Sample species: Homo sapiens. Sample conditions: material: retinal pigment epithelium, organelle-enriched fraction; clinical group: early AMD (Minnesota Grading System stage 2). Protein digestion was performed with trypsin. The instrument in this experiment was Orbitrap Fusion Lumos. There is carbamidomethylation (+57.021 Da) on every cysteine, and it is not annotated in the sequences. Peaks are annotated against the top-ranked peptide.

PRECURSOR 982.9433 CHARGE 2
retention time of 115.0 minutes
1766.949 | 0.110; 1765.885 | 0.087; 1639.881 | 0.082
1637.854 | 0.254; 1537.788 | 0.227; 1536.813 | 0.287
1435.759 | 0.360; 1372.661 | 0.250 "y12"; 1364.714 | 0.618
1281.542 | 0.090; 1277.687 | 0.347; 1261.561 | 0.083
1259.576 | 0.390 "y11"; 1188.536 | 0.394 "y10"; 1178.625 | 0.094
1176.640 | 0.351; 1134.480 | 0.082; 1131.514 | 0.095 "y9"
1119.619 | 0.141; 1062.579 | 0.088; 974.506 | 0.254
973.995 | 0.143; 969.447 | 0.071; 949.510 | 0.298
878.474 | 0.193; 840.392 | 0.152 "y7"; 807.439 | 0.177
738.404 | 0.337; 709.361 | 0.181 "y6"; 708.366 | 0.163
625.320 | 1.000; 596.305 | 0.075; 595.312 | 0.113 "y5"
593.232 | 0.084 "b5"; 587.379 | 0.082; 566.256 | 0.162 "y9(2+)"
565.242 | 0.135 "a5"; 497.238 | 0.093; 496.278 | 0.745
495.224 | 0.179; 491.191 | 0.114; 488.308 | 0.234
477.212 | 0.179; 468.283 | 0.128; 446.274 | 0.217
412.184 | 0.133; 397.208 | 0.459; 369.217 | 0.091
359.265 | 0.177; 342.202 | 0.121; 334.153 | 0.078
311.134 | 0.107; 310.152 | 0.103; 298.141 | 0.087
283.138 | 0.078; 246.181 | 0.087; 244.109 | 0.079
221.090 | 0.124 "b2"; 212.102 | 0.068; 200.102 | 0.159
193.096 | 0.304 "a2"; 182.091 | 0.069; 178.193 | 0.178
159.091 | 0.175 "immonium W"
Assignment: GYEGWLAGYQMNFETAK, 99%
PTMs: none; Elemental formula: C90H125N21O27S; Calculated monoisotopic mass: 1963.8774 Da; Mass error: -2.7 ppm; Explained intensity: 20%; Bonds covered: 8 of 16; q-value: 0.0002; Observed mass: 1963.872 Da; Order not shown by the fragments: G1-Y2, E3-W5, Y9-Q10, F13-K17